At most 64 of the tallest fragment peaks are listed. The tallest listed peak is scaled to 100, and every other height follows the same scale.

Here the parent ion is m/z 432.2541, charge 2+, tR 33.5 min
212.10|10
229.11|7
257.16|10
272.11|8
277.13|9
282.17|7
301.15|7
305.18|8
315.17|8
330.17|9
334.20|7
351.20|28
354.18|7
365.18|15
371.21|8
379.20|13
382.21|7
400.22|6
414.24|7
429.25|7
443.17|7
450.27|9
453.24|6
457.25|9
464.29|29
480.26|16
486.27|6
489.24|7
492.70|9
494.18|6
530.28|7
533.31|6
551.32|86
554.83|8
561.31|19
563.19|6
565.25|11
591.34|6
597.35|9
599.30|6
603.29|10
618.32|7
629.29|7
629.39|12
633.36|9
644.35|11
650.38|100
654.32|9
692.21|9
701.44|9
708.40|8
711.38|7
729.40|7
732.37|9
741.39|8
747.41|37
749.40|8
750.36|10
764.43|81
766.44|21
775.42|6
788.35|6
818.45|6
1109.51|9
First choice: VNVSLFGK, 99%
Modified residues: none; Elemental formula: C40H66N10O11; Error: +2.8 ppm; Share of listed intensity explained: 47%; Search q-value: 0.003; Termini: one end was not made by the enzyme
Assigned peaks: NVS internal (301.15) | y3 (351.20) | b4-H2O (382.21) | b4 (400.22) | NVSL internal (414.24) | y4 (464.29) | y5-H2O (533.31) | y5 (551.32) | y6-NH3 (633.36) | y6 (650.38) | y7-NH3 (747.41) | y7 (764.43)

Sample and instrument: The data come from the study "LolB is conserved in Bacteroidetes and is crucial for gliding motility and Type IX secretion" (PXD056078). Organism of origin: Flavobacterium johnsoniae. Proteolysis was carried out with trypsin. The data come from timsTOF Pro.